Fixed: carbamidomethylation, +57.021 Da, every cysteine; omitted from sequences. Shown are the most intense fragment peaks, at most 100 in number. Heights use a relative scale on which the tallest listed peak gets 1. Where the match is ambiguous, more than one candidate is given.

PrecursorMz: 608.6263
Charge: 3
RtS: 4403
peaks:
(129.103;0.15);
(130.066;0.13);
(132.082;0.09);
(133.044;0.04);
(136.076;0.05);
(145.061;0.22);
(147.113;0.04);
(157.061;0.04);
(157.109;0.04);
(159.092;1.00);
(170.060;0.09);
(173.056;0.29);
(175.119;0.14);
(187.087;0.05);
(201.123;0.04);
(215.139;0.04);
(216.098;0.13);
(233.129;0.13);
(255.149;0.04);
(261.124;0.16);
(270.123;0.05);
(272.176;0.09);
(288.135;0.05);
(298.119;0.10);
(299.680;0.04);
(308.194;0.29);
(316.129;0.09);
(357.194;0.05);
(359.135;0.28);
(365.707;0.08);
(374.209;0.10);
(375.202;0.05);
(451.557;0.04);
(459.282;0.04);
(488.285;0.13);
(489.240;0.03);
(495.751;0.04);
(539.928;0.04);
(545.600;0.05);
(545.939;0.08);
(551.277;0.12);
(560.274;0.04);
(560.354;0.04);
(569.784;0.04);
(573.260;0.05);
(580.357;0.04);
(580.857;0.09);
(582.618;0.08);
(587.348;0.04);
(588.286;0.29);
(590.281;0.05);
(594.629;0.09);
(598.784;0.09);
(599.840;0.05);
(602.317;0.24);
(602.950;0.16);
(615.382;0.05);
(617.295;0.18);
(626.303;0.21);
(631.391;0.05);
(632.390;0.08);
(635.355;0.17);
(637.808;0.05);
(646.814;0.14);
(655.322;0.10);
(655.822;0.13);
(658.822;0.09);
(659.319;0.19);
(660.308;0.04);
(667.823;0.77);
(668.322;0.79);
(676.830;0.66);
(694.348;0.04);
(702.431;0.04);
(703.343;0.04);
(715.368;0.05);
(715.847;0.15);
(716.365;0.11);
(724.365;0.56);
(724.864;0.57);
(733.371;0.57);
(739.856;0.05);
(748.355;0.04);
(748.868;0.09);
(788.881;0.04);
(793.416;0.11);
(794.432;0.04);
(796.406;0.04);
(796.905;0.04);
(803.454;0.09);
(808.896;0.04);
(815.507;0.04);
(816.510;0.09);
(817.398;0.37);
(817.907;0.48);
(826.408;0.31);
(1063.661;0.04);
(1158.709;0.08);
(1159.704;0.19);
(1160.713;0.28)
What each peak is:
175.119  y1 +R
459.282  y3 +RQ
615.382  y4 +R
308.194  y4++
365.707  y5++ +D
495.751  y7++ +ME
626.303  y9++ +NF
676.830  y10++ +T
451.557  y10+++
733.371  y11++ +L
826.408  y12++ +W
551.277  y12+++
173.056  b1 +[+43.0058]-E
359.135  b2 +W
573.260  b4 +LT
157.109  y1-H2O
299.680  y4-NH3++
357.194  y5-NH3++
560.274  y8-H2O++
617.295  y9-H2O++
667.823  y10-H2O++
668.322  y10-NH3++
724.365  y11-H2O++
724.864  y11-NH3++
817.398  y12-H2O++
817.907  y12-NH3++
145.061  a1
602.950  prec-NH3+++
215.139  internal LT
216.098  internal TN
159.092  imm W
First choice: [+43.0058]-EWLTNFMEDRRQR
Reliability: 99%
Modifications: carbamylation on the N-terminus
Monoisotopic mass: 1822.8533 Da
Explained intensity: 60%
Cleavages seen: 9 of 12
Neutral mass: 1822.857 Da
Probable co-eluting peptide: PYIIDLGSGNGTFLNNK (3+, m/z 608.32): y1 147.113, b2 261.124, b3 374.209, y3 375.202, y4 488.285, b5 602.317, y5 635.355, y7 793.416

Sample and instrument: The sample under study is from Homo sapiens. Recorded for this sample: strain: U2OS; treatment: untreated; time: 0 h; extract: His10-SUMO-2 conjugate purification (denaturing). Proteins were digested with trypsin. Fragmentation by HCD.